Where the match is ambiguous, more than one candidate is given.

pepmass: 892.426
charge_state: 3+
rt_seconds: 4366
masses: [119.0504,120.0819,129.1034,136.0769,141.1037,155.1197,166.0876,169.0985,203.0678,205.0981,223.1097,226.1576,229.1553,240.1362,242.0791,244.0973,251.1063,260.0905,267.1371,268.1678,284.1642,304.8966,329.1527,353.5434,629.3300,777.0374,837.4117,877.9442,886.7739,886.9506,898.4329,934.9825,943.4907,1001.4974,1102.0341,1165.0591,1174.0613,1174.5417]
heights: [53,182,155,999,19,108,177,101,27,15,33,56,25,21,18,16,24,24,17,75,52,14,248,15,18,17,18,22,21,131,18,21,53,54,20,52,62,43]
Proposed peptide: (+26.02)-EKNGKAEDNYKTTPAVLDSDGSYF
Confidence: 25%
Other possibilities: none close
Neutral mass: 2674.256 Da
Fragment matches: 120.0819 is immonium F | 136.0769 is immonium Y | 141.1037 is PA-CO internal | 166.0876 is y1 | 169.0985 is PA internal | 203.0678 is DS internal | 223.1097 is SY-CO internal | 242.0791 is SDG-H2O internal | 251.1063 is SY internal | 260.0905 is SDG internal | 267.1371 is b2-NH3 | 268.1678 is PAV internal | 284.1642 is b2 | 329.1527 is y2 | 837.4117 is b15^2 | 877.9442 is b16-H2O^2 | 886.9506 is b16^2 | 898.4329 is b8 | 934.9825 is b17-NH3^2 | 943.4907 is b17^2 | 1102.0341 is b20^2 | 1165.0591 is b22-H2O^2 | 1174.0613 is b22^2

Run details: Species sampled: Oryctolagus sp. 'Rabbit_OD'. Antibody denatured in SDC/TCEP, alkylated with chloroacetamide, digested with various proteases (trypsin, chymotrypsin, LysC, GluC, AspN, others); antibody-peptide complexes cross-linked with DSS, DSSO or TBDSPP; nanoLC-MS/MS on Orbitrap instruments, some with FAIMS. Digested with chymotrypsin.